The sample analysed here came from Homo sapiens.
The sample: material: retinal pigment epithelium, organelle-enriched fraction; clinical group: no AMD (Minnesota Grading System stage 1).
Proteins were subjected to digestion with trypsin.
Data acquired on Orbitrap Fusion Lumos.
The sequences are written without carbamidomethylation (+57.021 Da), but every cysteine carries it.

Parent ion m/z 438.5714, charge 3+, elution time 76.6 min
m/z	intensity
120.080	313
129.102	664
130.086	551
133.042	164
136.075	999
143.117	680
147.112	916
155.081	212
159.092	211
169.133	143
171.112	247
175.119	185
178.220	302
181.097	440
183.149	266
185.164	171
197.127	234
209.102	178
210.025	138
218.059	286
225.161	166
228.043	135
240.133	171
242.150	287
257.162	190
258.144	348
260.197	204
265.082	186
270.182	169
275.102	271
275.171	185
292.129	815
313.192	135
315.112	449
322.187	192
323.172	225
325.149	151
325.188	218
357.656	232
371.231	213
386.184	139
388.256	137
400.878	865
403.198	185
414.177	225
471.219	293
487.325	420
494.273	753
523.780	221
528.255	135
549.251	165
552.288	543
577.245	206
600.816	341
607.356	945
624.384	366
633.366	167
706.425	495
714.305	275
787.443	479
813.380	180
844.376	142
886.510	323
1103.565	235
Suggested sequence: LPGCVYHVQLK
Probability: 99%
Modified residues: only the fixed ones; Formula: C60H96N16O15S; Precursor mass error: -2.9 ppm; Share of listed intensity explained: 48%; Backbone bonds with an ion: 10 of 10; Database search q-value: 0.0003; Residues the ladder does not order: none
Annotation: 136.075 (Imm-Y), 607.356 (y5-NH3), 147.112 (y1), 400.878 (y10^3), 129.102 (y1-H2O), 130.086 (y1-NH3), 552.288 (y9^2), 787.443 (y6), 315.112 (internal-PGC), 487.325 (y4), 624.384 (y5), 600.816 (y10^2), 886.510 (y7), 714.305 (internal-PGCVYH), 183.149 (a2), 1103.565 (y9), 523.780 (y8^2), 371.231 (y3-NH3), 577.245 (internal-PGCVY), 260.197 (y2), 133.042 (Imm-C(cam)), 388.256 (y3), 528.255 (internal-YHVQ)